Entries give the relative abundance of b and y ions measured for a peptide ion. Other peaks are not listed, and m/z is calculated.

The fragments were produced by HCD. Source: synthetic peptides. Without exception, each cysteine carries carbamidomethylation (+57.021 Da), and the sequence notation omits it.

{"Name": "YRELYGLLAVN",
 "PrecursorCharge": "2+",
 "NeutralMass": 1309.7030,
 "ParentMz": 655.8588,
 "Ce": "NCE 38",
 "mass_to_charge": [133.0608, 232.1292, 320.1717, 391.6952, 448.2372, 449.2143, 562.2984, 725.3617, 782.3832, 895.4672, 1008.5513, 1079.5884, 1178.6569],
 "relInt": [82, 29, 5, 2, 5, 7, 5, 5, 40, 100, 40, 55, 2],
 "label": ["y1", "y2", "b2", "b6++", "b7++", "b3", "b4", "b5", "b6", "b7", "b8", "b9", "b10"]}

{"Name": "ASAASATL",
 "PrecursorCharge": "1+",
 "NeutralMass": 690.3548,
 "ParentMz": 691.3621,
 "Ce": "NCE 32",
 "mass_to_charge": [159.0764, 230.1135, 233.1496, 301.1506, 388.1827, 391.2187, 459.2198, 560.2675],
 "relInt": [31, 100, 76, 57, 36, 12, 25, 17],
 "label": ["b2", "b3", "y2", "b4", "b5", "y4", "b6", "b7"]}

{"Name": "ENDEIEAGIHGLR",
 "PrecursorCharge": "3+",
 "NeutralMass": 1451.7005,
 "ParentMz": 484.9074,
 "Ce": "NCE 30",
 "mass_to_charge": [175.1190, 241.6453, 244.0928, 288.2030, 298.1874, 326.6981, 345.2245, 359.1198, 362.2166, 426.7379, 482.2834, 483.2800, 547.8013, 595.3674, 605.3148, 652.3889, 723.4260, 852.4686, 965.5527],
 "relInt": [21, 44, 5, 3, 10, 41, 65, 10, 94, 98, 100, 89, 11, 10, 25, 63, 78, 59, 13],
 "label": ["y1", "y4++", "b2", "y2", "y5++", "y6++", "y3", "b3", "y7++", "y8++", "y4", "y9++", "y10++", "y5", "y11++", "y6", "y7", "y8", "y9"]}

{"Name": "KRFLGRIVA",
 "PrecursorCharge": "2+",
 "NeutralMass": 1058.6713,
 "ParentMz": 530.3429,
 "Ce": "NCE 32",
 "mass_to_charge": [189.1234, 285.2033, 379.7428, 436.2849, 466.2954, 485.8191, 515.3300, 628.4141, 775.4825],
 "relInt": [17, 21, 62, 10, 40, 63, 10, 27, 100],
 "label": ["y2", "b2", "b6++", "b7++", "y8++", "b8++", "y5", "y6", "y7"]}

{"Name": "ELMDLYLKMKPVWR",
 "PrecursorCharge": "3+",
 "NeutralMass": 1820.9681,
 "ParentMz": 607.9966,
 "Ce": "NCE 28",
 "mass_to_charge": [175.1190, 243.1339, 279.1634, 343.2108, 361.1983, 460.2667, 472.7786, 529.3206, 557.3195, 610.8522, 667.3943, 685.4144, 724.9078, 790.4280, 816.4549, 846.9700, 944.5499, 1057.6339],
 "relInt": [4, 22, 15, 2, 2, 2, 11, 17, 57, 46, 37, 7, 80, 100, 11, 6, 6, 2],
 "label": ["y1", "b2", "y4++", "y5++", "y2", "y3", "y7++", "y8++", "y4", "y9++", "y10++", "y5", "y11++", "y12++", "y6", "y13++", "y7", "y8"]}

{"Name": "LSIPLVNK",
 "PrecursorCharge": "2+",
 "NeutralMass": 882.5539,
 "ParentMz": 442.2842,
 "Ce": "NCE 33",
 "mass_to_charge": [147.1128, 201.1234, 261.1557, 285.6841, 342.2262, 360.2242, 411.2602, 473.3082, 570.3610, 683.4450, 770.4771],
 "relInt": [8, 22, 34, 17, 2, 27, 2, 10, 100, 11, 11],
 "label": ["y1", "b2", "y2", "y5++", "y6++", "y3", "b4", "y4", "y5", "y6", "y7"]}

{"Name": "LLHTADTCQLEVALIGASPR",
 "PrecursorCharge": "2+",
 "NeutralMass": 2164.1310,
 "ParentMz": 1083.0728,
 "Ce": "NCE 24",
 "mass_to_charge": [272.1717, 359.2037, 364.2343, 430.2408, 465.2820, 487.2623, 536.3191, 600.3464, 651.3461, 713.4304, 752.3937, 784.4676, 883.5359, 969.9887, 1012.5786, 1026.5308, 1040.4829, 1125.6626, 1153.5670, 1253.7212, 1282.6096, 1381.6780, 1413.7518, 1452.7151, 1514.7996, 1565.7992, 1629.8265, 1678.8833, 1700.8636, 1735.9048, 1801.9113, 1806.9419, 1893.9739],
 "relInt": [6, 14, 22, 5, 12, 38, 10, 16, 16, 10, 6, 22, 12, 100, 15, 8, 5, 8, 13, 9, 10, 13, 11, 10, 15, 13, 18, 29, 16, 5, 26, 6, 4],
 "label": ["y2", "y3", "b3", "y4", "b4", "y5", "b5", "y6", "b6", "y7", "b7", "y8", "y9", "y18++", "y10", "y19++", "b9", "y11", "b10", "y12", "b11", "b12", "y13", "b13", "y14", "b14", "y15", "b15", "y16", "b16", "y17", "b17", "b18"]}

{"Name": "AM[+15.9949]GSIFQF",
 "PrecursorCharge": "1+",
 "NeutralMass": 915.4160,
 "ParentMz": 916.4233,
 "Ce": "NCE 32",
 "mass_to_charge": [166.0863, 219.0798, 276.1013, 294.1448, 363.1333, 441.2133, 476.2173, 623.2858, 751.3444],
 "relInt": [14, 59, 45, 24, 100, 17, 39, 18, 12],
 "label": ["y1", "b2", "b3", "y2", "b4", "y3", "b5", "b6", "b7"]}

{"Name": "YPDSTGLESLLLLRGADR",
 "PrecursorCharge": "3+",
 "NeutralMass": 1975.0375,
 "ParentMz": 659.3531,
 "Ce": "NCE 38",
 "mass_to_charge": [175.1190, 261.1234, 290.1459, 376.1503, 400.7405, 418.2045, 457.2825, 513.8246, 557.3406, 621.8619, 678.4039, 687.3896, 706.9146, 757.4385, 800.9545, 858.4680, 906.9943],
 "relInt": [56, 7, 2, 5, 4, 14, 4, 4, 30, 26, 17, 2, 62, 38, 100, 90, 22],
 "label": ["y1", "b2", "y2", "b3", "y7++", "y4", "y8++", "y9++", "y10++", "y11++", "y12++", "y6", "y13++", "y14++", "y15++", "y16++", "y17++"]}

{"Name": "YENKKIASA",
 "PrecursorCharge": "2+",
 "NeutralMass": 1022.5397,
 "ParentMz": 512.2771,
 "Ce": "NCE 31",
 "mass_to_charge": [177.0870, 248.1241, 293.1132, 366.2242, 388.7187, 407.1561, 424.2372, 430.7455, 467.7533, 489.3031, 535.2511, 617.3981, 663.3461, 731.4410, 776.4301, 847.4672, 860.4836],
 "relInt": [100, 15, 85, 62, 4, 12, 23, 35, 23, 38, 12, 27, 19, 92, 31, 35, 31],
 "label": ["y2", "y3", "b2", "y7++", "b6++", "b3", "b7++", "y8++", "b8++", "y5", "b4", "y6", "b5", "y7", "b6", "b7", "y8"]}

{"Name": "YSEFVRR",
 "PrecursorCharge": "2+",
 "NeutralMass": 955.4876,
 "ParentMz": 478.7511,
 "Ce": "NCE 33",
 "mass_to_charge": [175.1190, 251.1026, 289.1821, 331.2201, 397.2194, 430.2885, 577.3569, 706.3995, 782.3832, 793.4315],
 "relInt": [100, 15, 22, 4, 23, 5, 7, 10, 13, 11],
 "label": ["y1", "b2", "y4++", "y2", "y6++", "y3", "y4", "y5", "b6", "y6"]}

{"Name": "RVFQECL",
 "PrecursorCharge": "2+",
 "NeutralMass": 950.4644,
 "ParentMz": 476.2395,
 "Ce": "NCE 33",
 "mass_to_charge": [132.1019, 256.1768, 266.1555, 292.1326, 330.6768, 403.2452, 531.3038, 660.3464, 820.3770],
 "relInt": [24, 18, 8, 28, 5, 46, 66, 100, 23],
 "label": ["y1", "b2", "b4++", "y2", "b5++", "b3", "b4", "b5", "b6"]}

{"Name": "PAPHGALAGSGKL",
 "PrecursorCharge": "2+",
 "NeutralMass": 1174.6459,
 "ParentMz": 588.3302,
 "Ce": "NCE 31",
 "mass_to_charge": [132.1019, 169.0972, 260.1969, 317.2183, 403.2088, 455.7589, 460.2303, 504.2853, 522.7829, 531.2674, 532.3090, 539.8038, 644.3515, 645.3930, 715.3886, 716.4301, 772.4100, 773.4516, 859.4421, 910.5105, 916.4636, 1007.5632],
 "relInt": [2, 15, 4, 3, 6, 19, 2, 100, 14, 3, 5, 13, 4, 3, 4, 3, 2, 16, 4, 6, 6, 12],
 "label": ["y1", "b2", "y2", "y3", "b4", "y10++", "b5", "y11++", "b12++", "b6", "y6", "y12++", "b7", "y7", "b8", "y8", "b9", "y9", "b10", "y10", "b11", "y11"]}

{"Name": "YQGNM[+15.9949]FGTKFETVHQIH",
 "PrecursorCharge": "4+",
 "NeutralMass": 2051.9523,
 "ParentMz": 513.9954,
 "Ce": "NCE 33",
 "mass_to_charge": [156.0768, 267.6428, 269.1608, 292.1292, 317.1770, 367.7008, 397.2194, 432.2221, 432.8947, 463.1936, 481.9175, 505.7563, 530.9293, 534.2783, 569.8038, 587.9507, 633.3467, 648.8384, 722.3726, 734.3944, 795.8903, 863.4370, 1010.5054, 1138.6003],
 "relInt": [100, 34, 20, 25, 7, 11, 16, 3, 4, 2, 4, 14, 10, 50, 12, 8, 12, 26, 25, 11, 7, 11, 11, 2],
 "label": ["y1", "y4++", "y2", "b2", "y5++", "y6++", "y3", "y7++", "y11+++", "b4", "y12+++", "y8++", "y13+++", "y4", "y9++", "y15+++", "y5", "y11++", "y12++", "y6", "y13++", "y7", "y8", "y9"]}